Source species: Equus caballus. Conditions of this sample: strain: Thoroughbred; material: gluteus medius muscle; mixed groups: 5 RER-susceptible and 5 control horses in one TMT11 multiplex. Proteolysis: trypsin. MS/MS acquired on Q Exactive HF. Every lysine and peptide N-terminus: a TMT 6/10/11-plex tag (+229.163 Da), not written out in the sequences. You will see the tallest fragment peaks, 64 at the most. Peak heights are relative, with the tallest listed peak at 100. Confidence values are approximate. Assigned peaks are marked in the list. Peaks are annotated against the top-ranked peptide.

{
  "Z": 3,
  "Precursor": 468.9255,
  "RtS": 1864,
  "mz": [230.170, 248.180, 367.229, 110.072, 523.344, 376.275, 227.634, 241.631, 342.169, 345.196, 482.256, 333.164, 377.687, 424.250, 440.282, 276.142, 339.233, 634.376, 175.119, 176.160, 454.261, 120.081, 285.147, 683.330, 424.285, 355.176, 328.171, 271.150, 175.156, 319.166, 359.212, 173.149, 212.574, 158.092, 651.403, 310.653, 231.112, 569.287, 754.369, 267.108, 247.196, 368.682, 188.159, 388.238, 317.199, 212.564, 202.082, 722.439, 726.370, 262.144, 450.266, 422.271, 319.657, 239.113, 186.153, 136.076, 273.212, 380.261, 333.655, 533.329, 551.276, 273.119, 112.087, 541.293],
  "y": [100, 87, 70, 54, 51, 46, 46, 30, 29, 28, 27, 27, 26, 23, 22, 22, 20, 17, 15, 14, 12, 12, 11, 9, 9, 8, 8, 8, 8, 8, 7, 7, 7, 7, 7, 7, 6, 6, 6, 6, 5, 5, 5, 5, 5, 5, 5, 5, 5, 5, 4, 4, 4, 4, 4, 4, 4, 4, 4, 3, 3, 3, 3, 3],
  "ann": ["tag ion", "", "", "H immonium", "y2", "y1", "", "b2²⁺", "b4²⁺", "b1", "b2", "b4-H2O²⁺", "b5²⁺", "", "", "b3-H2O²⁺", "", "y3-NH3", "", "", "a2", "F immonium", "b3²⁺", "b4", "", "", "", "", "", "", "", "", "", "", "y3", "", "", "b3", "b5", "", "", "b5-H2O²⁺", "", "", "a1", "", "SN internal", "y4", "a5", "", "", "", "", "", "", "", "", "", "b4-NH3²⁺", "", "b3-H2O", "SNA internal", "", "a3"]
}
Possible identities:
1) DHSNAQFK | 99%
Chemical formula: C56[13C]8H99N15[15N]2O18; Monoisotopic mass: 1403.7563 Da; Bonds covered: 7 of 7; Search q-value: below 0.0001; Observed mass: 1403.755 Da; Residues the ladder does not order: none